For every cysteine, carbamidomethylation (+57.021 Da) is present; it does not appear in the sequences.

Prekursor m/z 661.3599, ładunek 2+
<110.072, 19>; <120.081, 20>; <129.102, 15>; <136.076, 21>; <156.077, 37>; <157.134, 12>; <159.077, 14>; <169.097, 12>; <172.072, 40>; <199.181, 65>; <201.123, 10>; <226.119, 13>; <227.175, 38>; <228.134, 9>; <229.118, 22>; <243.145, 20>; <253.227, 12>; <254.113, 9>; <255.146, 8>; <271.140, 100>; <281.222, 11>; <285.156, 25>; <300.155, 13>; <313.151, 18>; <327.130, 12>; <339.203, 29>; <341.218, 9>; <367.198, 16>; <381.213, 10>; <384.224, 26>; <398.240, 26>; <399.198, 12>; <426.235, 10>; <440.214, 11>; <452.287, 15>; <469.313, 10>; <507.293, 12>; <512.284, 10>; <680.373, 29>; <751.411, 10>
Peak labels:
| m/z | ion |
|---|---|
| 156.077 | y1 |
| 680.373 | y7 |
| 339.203 | int. PALG |
| 110.072 | imm(H) |
| 159.077 | b2 |
| 300.155 | int. IDA |
| 399.198 | y4 |
| 440.214 | b5-H2O |
| 512.284 | y5 |
| 426.235 | int. PALGS |
| 751.411 | y8 |
| 255.146 | y2 |
Interpretation: TGIDALAPALGSVH (very strong)
Modifications: none
Chemical formula: C58H96N16O19
Theoretical neutral mass: 1320.7038 Da
Precursor error: +1.1 ppm
Explained intensity: 25%
Cleavages seen: 7 of 13
Residues the ladder does not order: T1-G2, I3-L6, P8-A9, G11-S12

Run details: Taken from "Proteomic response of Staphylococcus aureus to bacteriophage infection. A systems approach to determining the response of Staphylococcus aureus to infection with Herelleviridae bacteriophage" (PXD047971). Sample source (organism): Staphylococcus aureus. Sample conditions: strain: SA191REV (sequence type 239); material: cells; medium: LB. The digesting enzyme was trypsin. Run on Q Exactive HF.